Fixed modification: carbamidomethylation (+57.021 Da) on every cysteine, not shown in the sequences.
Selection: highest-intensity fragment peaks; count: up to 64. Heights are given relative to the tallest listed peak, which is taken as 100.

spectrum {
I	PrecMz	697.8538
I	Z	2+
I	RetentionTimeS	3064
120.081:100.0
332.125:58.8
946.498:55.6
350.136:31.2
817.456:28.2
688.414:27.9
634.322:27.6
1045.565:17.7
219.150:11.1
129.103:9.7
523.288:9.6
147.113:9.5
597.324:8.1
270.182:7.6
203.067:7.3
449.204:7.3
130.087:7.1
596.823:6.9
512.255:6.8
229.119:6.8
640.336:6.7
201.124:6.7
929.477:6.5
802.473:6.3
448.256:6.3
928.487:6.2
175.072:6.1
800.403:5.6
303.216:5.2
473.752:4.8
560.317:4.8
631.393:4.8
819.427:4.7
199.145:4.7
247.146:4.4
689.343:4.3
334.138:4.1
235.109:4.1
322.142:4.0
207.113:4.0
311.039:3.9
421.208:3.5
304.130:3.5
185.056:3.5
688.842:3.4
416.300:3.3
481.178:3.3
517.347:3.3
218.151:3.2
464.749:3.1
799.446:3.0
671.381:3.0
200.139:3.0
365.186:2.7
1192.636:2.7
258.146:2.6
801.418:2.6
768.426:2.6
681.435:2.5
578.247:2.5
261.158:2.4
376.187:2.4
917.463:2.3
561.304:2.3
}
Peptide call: DSFVEEGNTLRK
Probability correct: 99%
Modifications: none
Error: +6.7 ppm
Bonds covered: 11 of 11
From protein: Inositol 1,4,5-trisphosphate-gated calcium channel ITPR2 (ITPR2, Q14571)
Taxon: Homo sapiens
Measured neutral mass: 1393.693 Da
Labelled peaks:
imm(F)	120.081
y1-H2O	129.103
y1-NH3	130.087
y1	147.113
a2	175.072
b2-H2O	185.056
internal-VE-CO	201.124
b2	203.067
internal-SF-CO	207.113
internal-FV-CO	219.150
internal-VE	229.119
internal-SF	235.109
internal-FV	247.146
y2	303.216
a3	322.142
b3-H2O	332.125
b3	350.136
internal-FVE	376.187
y3	416.300
a4	421.208
b4	449.204
y8-H2O^2	464.749
y8^2	473.752
y4	517.347
y9^2	523.288
b5	578.247
y10^2	596.823
y10^2 M+1	597.324
y5	631.393
y11^2	640.336
y6-NH3	671.381
y6	688.414
p-H2O^2	688.842
p-NH3^2	689.343
y7-H2O	799.446
y7	817.456
y8-H2O	928.487
y8-NH3	929.477
y8	946.498
y9	1045.565
y10	1192.636

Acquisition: Origin (species): Homo sapiens. The proteins were cleaved with trypsin. Ion dissociation was performed by HCD.